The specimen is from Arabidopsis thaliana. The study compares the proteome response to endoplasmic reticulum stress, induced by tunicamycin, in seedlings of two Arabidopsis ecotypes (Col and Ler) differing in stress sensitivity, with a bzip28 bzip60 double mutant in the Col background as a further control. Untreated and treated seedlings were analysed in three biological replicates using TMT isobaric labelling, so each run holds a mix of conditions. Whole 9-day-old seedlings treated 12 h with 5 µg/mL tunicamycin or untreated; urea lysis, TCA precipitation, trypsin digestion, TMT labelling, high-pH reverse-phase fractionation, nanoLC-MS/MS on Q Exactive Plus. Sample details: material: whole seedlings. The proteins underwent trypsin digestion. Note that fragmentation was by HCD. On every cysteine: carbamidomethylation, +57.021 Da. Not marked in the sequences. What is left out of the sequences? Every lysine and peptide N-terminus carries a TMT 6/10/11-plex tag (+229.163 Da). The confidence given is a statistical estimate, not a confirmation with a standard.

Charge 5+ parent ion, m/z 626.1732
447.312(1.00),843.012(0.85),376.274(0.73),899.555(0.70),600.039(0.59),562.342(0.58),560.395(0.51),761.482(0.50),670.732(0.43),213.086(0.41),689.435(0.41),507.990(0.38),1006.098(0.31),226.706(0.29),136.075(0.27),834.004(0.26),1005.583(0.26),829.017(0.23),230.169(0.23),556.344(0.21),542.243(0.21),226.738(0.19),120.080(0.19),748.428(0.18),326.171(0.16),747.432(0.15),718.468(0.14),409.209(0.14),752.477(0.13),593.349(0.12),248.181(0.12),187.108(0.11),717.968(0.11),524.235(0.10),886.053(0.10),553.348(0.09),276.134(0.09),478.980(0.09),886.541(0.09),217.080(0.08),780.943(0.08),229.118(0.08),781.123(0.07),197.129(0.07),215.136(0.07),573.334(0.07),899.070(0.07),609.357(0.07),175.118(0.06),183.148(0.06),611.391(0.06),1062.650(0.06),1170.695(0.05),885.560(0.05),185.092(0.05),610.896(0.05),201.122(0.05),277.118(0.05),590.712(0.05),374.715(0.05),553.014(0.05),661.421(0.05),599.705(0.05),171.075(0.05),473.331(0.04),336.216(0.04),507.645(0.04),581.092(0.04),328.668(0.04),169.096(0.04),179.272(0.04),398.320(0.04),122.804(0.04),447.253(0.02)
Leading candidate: KKFETLSYLPDLTDVELAK, probability 0.99
Modifications: only the fixed ones
Formula: C134[13C]16H244N26[15N]4O40
Explained intensity: 70%
Backbone bonds with an ion: 11 of 18
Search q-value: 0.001
Precursor neutral mass: 3125.830 Da
Order not fixed by the main ion series: K1-E4, P10-D11, L12-V15
Explained peaks: imm(F) = 120.080 | imm(Y) = 136.075 | int PD-CO = 185.092 | int TL-H2O = 197.129 | int LS = 201.122 | int PD = 213.086 | int TL = 215.136 | int TD = 217.080 | int DL = 229.118 | cleaved tag = 230.169 | int FE = 277.118 | int LPD = 326.171 | y4-H2O 2+ = 336.216 | y1 = 376.274 | y2 = 447.312 | b6 3+ = 478.980 | b7 3+ = 507.990 | int PDLTD = 542.243 | y3 = 560.395 | b8 3+ = 562.342 | b9 3+ = 600.039 | b4 2+ = 610.896 | b4 2+ isotope = 611.391 | b5 2+ = 661.421 | b11 3+ = 670.732 | y4 = 689.435 | b6 2+ = 717.968 | b6 2+ isotope = 718.468 | b7-H2O 2+ = 752.477 | b7 2+ = 761.482 | b8-H2O 2+ = 834.004 | b8 2+ = 843.012 | b9 2+ = 899.555